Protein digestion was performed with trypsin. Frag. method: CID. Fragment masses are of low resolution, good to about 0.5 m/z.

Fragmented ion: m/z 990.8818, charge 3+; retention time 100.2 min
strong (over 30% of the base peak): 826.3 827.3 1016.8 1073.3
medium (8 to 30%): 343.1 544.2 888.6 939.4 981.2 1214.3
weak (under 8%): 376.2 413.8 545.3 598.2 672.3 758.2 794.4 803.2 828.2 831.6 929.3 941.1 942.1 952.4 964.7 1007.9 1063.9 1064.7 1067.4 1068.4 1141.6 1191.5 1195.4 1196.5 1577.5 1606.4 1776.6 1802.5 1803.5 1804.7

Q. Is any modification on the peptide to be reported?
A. Yes. To report: a TMT 6/10/11-plex tag on the N-terminus and a TMT 6/10/11-plex tag on K25.

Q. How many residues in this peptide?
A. It contains 25 residues.

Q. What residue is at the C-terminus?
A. Lysine, i.e. K.

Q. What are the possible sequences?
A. [+229.1629]-LPGTPVFSYGDELGLQGALPGQPAK[+229.1629]
Confidence in the match: confident

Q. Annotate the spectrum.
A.
- y6, 826.3
- b19++, 1073.3
- b18++, 1016.8
- y6 M+1, 827.3
- y3, 544.2
- b17++, 981.2
- y7, 939.4
- b15++, 888.6
- b22++, 1214.3
- b1, 343.1
- y3 M+1, 545.3
- y9, 1067.4
- b19-H2O++, 1063.9
- b4, 598.2
- y6++, 413.8
- b16++, 952.4
- b6, 794.4
- b13++, 803.2
- y1, 376.2
- b9, 1191.5
- y9 M+1, 1068.4
- y10, 1195.4
- y4, 672.3

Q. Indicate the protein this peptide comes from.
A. Amino acid transporter heavy chain SLC3A2 (Slc3a2, P10852), residues 354 to 378.

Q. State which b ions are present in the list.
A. b1, b4, b6, b9, b13, b15, b16, b17, b18, b19 and b22.

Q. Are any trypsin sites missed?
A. It has none.